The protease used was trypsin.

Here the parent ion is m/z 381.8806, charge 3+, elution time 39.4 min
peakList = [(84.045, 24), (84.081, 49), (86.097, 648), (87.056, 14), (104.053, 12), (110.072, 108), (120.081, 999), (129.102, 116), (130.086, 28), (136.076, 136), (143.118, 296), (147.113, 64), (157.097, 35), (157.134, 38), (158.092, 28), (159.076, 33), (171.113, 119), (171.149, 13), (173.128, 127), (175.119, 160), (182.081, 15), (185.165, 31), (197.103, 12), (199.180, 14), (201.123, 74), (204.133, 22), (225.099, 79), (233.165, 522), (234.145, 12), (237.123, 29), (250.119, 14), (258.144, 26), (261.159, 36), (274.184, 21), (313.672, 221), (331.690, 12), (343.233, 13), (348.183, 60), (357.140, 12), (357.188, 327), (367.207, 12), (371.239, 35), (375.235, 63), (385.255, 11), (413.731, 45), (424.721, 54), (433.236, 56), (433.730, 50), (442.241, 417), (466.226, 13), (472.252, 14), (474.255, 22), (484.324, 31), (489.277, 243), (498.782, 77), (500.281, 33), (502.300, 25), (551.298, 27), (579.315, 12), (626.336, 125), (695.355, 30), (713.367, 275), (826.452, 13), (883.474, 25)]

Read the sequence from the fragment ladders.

Charge 3+ and m/z 381.8806 put the neutral mass of the precursor at 1142.620 Da.

y ladder, starting at 19.018 for water plus a proton, read from the C-terminus:
y1 175.119: +156.101 = R
y2 274.184: +99.065 = V
y3 375.235: +101.051 = T
y4 489.277: +114.042 = N
y5 626.336: +137.059 = H
y6 713.367: +87.031 = S
y7 826.452: +113.085 = L/I
y8 883.474: +57.022 = G
MH+ minus the last y ion: 260.15 = a gap, perhaps F + L/I

Partial sequence: (260.15 Da)GLSHNTVR. L is written for L/I.

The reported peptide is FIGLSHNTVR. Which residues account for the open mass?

FI weighs 260.152, for the gap of 260.15.
Calculated mass 1142.620 Da; observed 1142.620 Da.

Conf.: 0.99
Marked peaks:
m/z 86.097: imm. L/I
m/z 87.056: imm. N
m/z 110.072: imm. H
m/z 120.081: imm. F
m/z 143.118: internal-IG-28
m/z 158.092: y1-17
m/z 171.113: internal-IG
m/z 173.128: internal-LS-28
m/z 175.119: y1
m/z 197.103: internal-SH-28
m/z 201.123: internal-LS
m/z 225.099: internal-SH
m/z 233.165: a2
m/z 258.144: internal-GLS
m/z 261.159: b2
m/z 274.184: y2
m/z 313.672: y5(2+)
m/z 348.183: y6-18(2+)
m/z 357.188: y6(2+)
m/z 375.235: y3
m/z 413.731: y7(2+)
m/z 433.236: y8-18(2+)
m/z 433.730: y8-17(2+)
m/z 442.241: y8(2+)
m/z 472.252: y4-17
m/z 489.277: y4
m/z 498.782: y9(2+)
m/z 500.281: b5-18
m/z 626.336: y5
m/z 695.355: y6-18
m/z 713.367: y6
m/z 826.452: y7
m/z 883.474: y8